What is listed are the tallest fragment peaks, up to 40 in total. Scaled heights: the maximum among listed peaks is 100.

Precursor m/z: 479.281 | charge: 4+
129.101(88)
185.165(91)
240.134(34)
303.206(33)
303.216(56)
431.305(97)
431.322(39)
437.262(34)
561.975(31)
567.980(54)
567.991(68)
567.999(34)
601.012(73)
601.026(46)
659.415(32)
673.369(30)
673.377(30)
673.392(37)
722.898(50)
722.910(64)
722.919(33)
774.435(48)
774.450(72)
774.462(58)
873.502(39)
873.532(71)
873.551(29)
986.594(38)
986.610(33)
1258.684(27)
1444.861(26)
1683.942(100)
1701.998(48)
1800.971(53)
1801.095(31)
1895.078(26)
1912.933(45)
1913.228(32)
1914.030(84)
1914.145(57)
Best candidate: IVEKVSGSQIVDIDKRK
Probability correct: 0.99
Not ruled out: -
Formula: C83H148N24O27
Bonds covered: 10 of 16
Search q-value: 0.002
Protein match: Gamma-aminobutyric acid receptor-associated protein-like 2 (GABARAPL2, P60520)
Protein positions: 32-48
Organism: Homo sapiens
Order not fixed by the main ion series: E3-K4, S6-Q9, I13-D14, R16-K17
Fragment ions:
m/z 1683.942: y15-H2O
m/z 431.305: y3
m/z 185.165: a2
m/z 129.101: y1-H2O
m/z 601.012: y16+++
m/z 774.450: y6
m/z 567.991: y15+++
m/z 722.910: y13++
m/z 303.216: y2
m/z 873.502: y7
m/z 986.594: y8
m/z 437.262: y7++
m/z 659.415: y5
m/z 673.377: y12++

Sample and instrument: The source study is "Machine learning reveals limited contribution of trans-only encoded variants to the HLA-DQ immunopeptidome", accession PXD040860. The sample originates from Homo sapiens. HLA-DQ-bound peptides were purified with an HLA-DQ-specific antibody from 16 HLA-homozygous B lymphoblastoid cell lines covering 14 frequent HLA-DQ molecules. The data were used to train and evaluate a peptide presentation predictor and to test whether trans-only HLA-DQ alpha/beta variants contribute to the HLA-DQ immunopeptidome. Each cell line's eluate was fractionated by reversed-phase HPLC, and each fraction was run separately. Recorded for this sample: run type: fraction series; strain: IHW09043; material: HLA-homozygous B lymphoblastoid cells; medium: RPMI with 15% fetal bovine serum and sodium pyruvate; extract: HLA-DQ-bound peptides (SPVL3 antibody affinity eluate); fraction: RP-HPLC fraction 18. Protease treatment was omitted before the peptides were measured. For these measurements the instrument was TripleTOF 5600.